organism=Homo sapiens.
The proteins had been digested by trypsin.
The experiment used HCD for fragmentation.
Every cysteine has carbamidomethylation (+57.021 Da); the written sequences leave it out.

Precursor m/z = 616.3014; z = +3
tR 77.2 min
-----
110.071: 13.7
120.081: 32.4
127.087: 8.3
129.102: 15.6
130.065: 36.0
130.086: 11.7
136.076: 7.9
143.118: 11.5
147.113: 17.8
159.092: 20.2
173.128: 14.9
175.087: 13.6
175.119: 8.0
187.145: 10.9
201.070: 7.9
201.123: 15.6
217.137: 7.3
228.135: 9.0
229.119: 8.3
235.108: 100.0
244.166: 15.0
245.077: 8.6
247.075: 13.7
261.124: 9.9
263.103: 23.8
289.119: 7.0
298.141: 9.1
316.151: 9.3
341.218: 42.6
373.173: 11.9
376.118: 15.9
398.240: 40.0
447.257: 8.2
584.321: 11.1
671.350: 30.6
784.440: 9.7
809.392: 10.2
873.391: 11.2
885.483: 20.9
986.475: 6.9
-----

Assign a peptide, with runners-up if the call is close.
MDEVTADSITLSWGPPK
Estimated confidence: secure

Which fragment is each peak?
341.218 [y3] | 398.240 [y4] | 671.350 [y6] | 885.483 [y8] | 159.092 [Imm-W] | 147.113 [y1] | 376.118 [b3] | 129.102 [y1-H2O] | 244.166 [y2] | 247.075 [b2] | 130.086 [y1-NH3] | 584.321 [y5] | 784.440 [y7] | 316.151 [int(DSI)] | 298.141 [int(DSI-H2O)]

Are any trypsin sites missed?
None were missed.

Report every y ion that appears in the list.
y1, y2, y3, y4, y5, y6, y7 and y8.